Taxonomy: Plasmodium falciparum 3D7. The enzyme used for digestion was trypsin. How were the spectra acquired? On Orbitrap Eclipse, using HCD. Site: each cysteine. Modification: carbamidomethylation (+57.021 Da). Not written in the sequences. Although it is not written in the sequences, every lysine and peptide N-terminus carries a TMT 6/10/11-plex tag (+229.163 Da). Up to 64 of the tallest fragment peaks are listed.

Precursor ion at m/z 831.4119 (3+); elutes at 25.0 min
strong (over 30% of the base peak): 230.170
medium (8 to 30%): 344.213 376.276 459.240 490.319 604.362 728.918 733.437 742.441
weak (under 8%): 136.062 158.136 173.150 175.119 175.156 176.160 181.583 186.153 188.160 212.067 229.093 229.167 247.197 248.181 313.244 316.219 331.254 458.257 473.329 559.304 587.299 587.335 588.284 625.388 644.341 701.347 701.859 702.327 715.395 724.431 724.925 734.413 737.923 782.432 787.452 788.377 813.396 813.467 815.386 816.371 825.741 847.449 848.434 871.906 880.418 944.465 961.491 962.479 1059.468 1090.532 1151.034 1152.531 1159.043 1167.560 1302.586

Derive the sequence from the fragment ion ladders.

Precursor (3+) at m/z 831.4119: neutral mass 2491.214 Da.

Take water plus a proton (19.018) as the start and read the y series from the C-terminus:
y1 376.276: +357.258 = K(+229.16)
y2 490.319: +114.043 = N
y3 604.362: +114.043 = N
y5 848.434: +244.072 = tentatively D + E, or M(+15.99) + P, order unknown
y6 962.479: +114.045 = N
MH+ exceeds the last y ion by 1529.74, corresponding to a gap that this step does not resolve

b fragments, read from the N-terminus, starting with one proton (1.007):
b1 344.213: +343.206 = N with the terminal +229.16
b2 459.240: +115.027 = D
b3 588.284: +129.044 = E
b4 702.327: +114.043 = N
b5 816.371: +114.044 = N

b 816.371 plus y 962.479 differs from the neutral mass plus two protons by 714.38 = a gap that this step does not resolve

These steps get as far as NDENN[gap 714.38]N[gap 244.072]NNK, leaving the gaps open.

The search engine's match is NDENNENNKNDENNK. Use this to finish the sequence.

714.38 = ENNK(+229.16) (calculated 714.386)
244.072 = DE (calculated 244.070)
The whole peptide comes to 2491.214 Da, against 2491.214 measured.

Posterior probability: 99%
What each peak is: intact tag = 230.170 | a1 = 316.219 | b1 = 344.213 | y1 = 376.276 | b2 = 459.240 | y2 = 490.319 | y3-NH3 = 587.335 | b3 = 588.284 | y3 = 604.362 | b4 = 702.327 | y4-H2O = 715.395 | a5 = 788.377 | b5 = 816.371 | parent-NH3^3+ = 825.741 | y5 = 848.434 | b11-NH3^2+ = 871.906 | b11^2+ = 880.418 | y6-H2O = 944.465 | y6 = 962.479